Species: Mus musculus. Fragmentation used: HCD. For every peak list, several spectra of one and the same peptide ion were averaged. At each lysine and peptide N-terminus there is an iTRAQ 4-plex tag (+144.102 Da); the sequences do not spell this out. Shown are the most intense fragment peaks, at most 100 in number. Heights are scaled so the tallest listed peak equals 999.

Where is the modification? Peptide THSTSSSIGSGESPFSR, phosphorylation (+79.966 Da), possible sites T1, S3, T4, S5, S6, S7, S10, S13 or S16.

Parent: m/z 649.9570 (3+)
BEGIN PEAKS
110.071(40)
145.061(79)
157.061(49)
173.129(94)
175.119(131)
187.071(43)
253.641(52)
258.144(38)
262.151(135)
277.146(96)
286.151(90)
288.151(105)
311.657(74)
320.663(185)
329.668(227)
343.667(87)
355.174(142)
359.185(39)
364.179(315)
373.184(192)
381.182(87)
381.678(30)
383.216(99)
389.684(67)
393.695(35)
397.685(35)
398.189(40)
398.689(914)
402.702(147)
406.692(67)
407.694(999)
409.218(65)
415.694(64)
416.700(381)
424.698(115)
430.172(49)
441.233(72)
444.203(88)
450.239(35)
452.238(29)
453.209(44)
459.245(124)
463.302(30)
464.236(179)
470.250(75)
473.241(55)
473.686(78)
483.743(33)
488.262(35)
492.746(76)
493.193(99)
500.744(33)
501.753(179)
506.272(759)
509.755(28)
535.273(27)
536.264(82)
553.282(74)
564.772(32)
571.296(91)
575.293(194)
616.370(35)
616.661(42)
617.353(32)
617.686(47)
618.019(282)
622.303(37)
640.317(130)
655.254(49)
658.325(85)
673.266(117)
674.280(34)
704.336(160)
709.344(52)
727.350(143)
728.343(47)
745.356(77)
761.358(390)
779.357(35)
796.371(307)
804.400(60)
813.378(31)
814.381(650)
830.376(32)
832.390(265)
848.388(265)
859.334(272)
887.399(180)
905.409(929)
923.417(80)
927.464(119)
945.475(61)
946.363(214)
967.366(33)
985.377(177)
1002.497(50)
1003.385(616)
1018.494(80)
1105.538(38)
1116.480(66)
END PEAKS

Evidence: y7++ at 430.172, y5 at 673.266 and y7 at 859.334. Fits S13. Does not fit S10. Placement on S13 fits y2 at 262.151, y3 at 409.218 and y4 at 506.272; placement on S16 does not. b7++ at 416.700, y7 at 859.334 and y9 at 1003.385 can be matched with the modification on S13, but not with it on S7. Site assignment: S13 (THSTSSSIGSGES[+79.9663]PFSR).

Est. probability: 0.99
Annotation: 407.694 (b7-H2O++) | 905.409 (y9-H3PO4) | 506.272 (y4) | 814.381 (b7-H2O) | 1003.385 (y9) | 761.358 (y7-H3PO4) | 416.700 (b7++) | 364.179 (b6-H2O++) | 859.334 (y7) | 848.388 (y8-H3PO4) | 832.390 (b7) | 329.668 (b5++) | 946.363 (y8) | 575.293 (y5-H3PO4) | 373.184 (b6++) | 320.663 (b5-H2O++) | 464.236 (b8-H2O++) | 501.753 (b9++) | 985.377 (y9-H2O) | 704.336 (y6-H3PO4) | 727.350 (b6-H2O) | 262.151 (y2) | 175.119 (y1) | 640.317 (b5-H2O) | 927.464 (b8-H2O) | 673.266 (y5) | 424.698 (y8-H3PO4++) | 288.151 (y5-H3PO4++) | 383.216 (b2) | 493.193 (y9-H2O++) | 277.146 (b4-H2O++) | 571.296 (b4) | 286.151 (b4++) | 381.182 (y7-H3PO4++) | 658.325 (b5) | 536.264 (b10-H2O++) | 1018.494 (y10-H3PO4) | 145.061 (internal GS) | 473.686 (y8++) | 745.356 (b6) | 492.746 (b9-H2O++) | 470.250 (b3) | 553.282 (b4-H2O) | 1116.480 (y10) | 409.218 (y3) | 945.475 (b8) | 804.400 (a7) | 473.241 (b8++) | 253.641 (y4++) | 1002.497 (b9) | 430.172 (y7++) | 655.254 (y5-H2O) | 728.343 (b6-H2O isotope) | 453.209 (y9-H3PO4++) | 187.071 (internal GE) | 110.071 (Imm-H) | 1105.538 (y11-H3PO4) | 258.144 (internal SIG) | 488.262 (y4-H2O) | 674.280 (y5 isotope) | 564.772 (b11-H2O++) | 381.678 (y7-H3PO4++ isotope) | 452.238 (b3-H2O) | 509.755 (y10-H3PO4++)